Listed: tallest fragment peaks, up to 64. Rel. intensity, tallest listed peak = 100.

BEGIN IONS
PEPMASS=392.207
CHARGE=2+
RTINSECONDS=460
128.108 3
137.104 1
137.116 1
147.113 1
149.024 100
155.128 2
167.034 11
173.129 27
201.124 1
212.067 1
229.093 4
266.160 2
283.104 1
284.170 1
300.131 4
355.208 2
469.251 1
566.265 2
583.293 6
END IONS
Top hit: SINNAEK[+8.0142] (almost certain)
Share of listed intensity explained: 29%
Bond coverage: 5 of 6
Organism: Homo sapiens
Measured neutral mass: 782.399 Da
Stretches of unproven order: S1-I2
Ion assignments: 137.12: y1-18 | 155.13: y1 | 173.13: a2 | 201.12: b2 | 266.16: y2-18 | 284.17: y2 | 300.13: NNA internal | 355.21: y3 | 469.25: y4 | 566.27: y5-17 | 583.29: y5

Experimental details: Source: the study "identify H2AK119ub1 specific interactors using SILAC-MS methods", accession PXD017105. Origin (species): Homo sapiens. Enzymatic digestion was performed using trypsin. Mass spectrometer: Q Exactive. Fragmentation method: HCD.